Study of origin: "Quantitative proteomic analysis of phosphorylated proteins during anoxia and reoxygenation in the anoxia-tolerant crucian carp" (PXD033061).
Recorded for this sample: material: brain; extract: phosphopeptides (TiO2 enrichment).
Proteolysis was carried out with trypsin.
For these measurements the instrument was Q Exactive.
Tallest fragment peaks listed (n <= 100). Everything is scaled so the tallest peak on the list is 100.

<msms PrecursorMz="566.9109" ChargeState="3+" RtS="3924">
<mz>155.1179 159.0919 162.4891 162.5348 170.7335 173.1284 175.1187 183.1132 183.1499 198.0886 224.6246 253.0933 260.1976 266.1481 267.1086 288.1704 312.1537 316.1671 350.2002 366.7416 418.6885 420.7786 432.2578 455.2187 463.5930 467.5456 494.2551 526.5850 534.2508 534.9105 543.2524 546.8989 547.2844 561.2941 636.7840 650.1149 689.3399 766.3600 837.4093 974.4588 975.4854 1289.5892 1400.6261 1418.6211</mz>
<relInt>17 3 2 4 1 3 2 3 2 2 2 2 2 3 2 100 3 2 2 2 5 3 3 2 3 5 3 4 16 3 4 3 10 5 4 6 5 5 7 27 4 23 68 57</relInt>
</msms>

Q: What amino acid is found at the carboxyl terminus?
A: Lysine, i.e. K.

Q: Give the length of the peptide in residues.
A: Number of residues: 12.

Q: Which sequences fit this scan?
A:
#1 S(ph)IEWEHFEEREK - high

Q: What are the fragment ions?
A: {"159.0919": "W immonium", "183.1132": "b2-H3PO4", "253.0933": "a2", "267.1086": "internal EH", "312.1537": "b3-H3PO4", "432.2578": "y3", "534.2508": "parent-H3PO4(3+)", "543.2524": "y8-H2O(2+)", "561.2941": "y4", "636.7840": "y9-NH3(2+)", "766.3600": "y11(2+)", "837.4093": "y6", "974.4588": "y7", "1289.5892": "y9", "1400.6261": "y10-H2O", "1418.6211": "y10"}

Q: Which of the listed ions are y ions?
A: y3, y4, y6, y7, y9, y10 and y11.

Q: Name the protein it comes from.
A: Serine/threonine-protein kinase DCLK2 (dclk2a, A0A6P6P6P0, Carassius auratus), residues 5 to 16; the same sequence is also encoded elsewhere (other genes: 1).

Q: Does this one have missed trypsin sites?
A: n = 1; after R10.